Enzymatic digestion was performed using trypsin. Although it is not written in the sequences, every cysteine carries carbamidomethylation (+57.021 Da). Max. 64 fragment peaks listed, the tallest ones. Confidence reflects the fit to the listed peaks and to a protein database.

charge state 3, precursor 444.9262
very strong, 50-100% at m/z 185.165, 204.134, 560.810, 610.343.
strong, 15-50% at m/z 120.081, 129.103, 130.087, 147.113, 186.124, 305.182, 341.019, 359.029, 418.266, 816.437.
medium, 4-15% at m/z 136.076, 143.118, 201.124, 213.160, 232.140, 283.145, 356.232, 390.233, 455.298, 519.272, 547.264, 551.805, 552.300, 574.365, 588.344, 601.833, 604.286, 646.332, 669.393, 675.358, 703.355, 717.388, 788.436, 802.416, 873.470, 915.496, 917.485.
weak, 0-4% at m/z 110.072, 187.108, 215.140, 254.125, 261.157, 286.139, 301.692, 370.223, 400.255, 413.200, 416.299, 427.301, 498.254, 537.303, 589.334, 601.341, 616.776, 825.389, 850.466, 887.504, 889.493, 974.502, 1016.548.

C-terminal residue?
K, lysine.

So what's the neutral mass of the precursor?
Result 1331.757 Da; calc: (m/z − 1.00728) × 3.

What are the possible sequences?
LVNRFEGVLTGK (very strong, 99%)

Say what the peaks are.
| m/z | ion |
|---|---|
| 120.08 | Imm-F |
| 129.10 | y1-H2O |
| 130.09 | y1-NH3 |
| 147.11 | y1 |
| 185.17 | a2 |
| 186.12 | y2-H2O |
| 187.11 | y2-NH3 |
| 201.12 | y4-NH3^2+ |
| 204.13 | y2 |
| 213.16 | b2 |
| 215.14 | int(LT) |
| 286.14 | int(EGV) |
| 305.18 | y3 |
| 400.26 | y4-H2O |
| 418.27 | y4 |
| 547.26 | int(NRFE) |
| 551.81 | y10-H2O^2+ |
| 552.30 | y10-NH3^2+ |
| 560.81 | y10^2+ |
| 601.34 | y11-H2O^2+ |
| 601.83 | y11-NH3^2+ |
| 610.34 | y11^2+ |
| 788.44 | a7 |
| 816.44 | b7 |
| 850.47 | y8 |

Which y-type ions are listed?
y1, y2, y3, y4, y8, y10 and y11.

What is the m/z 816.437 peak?
The ion observed at m/z 816.437 is b7. It represents the first 7 residues (LVNRFEG), charge 1+.

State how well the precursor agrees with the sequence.
Expected m/z 444.9260; deviation +0.5 ppm.